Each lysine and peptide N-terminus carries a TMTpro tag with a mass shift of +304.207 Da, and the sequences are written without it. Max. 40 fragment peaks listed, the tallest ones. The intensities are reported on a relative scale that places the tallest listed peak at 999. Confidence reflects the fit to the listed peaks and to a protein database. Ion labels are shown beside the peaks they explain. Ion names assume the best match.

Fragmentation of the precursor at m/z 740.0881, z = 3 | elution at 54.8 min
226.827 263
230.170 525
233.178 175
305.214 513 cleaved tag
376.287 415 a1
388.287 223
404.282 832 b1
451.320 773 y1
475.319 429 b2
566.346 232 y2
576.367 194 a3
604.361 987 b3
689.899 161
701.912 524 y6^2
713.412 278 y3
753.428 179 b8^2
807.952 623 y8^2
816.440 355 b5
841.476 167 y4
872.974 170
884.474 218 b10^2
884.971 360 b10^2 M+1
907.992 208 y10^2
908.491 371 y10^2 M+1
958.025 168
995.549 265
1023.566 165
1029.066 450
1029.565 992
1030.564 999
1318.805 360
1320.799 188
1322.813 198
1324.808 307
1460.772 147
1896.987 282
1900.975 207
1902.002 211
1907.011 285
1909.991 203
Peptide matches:
1. VAEPDKEQFDK, 0.99
Modifications: only the fixed ones
Elemental formula: C81[13C]21H163N17[15N]6O30
Calculated mass: 2217.2463 Da
Precursor error: -1.7 ppm
Share of listed intensity explained: 52%
Bond coverage: 8 of 10
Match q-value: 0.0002
Order not fixed by the main ion series: P4-D5, K6-E7

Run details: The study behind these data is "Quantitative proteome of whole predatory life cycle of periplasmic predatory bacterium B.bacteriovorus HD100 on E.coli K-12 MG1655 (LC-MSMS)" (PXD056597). The sample is from Bdellovibrio bacteriovorus HD100. Experimental condition: strain: HD100 and K-12 MG1655; material: cell pellet; genotype: wild type; medium: Ca/HEPES buffer. The protease here was trypsin. These spectra were measured on Orbitrap Fusion Lumos.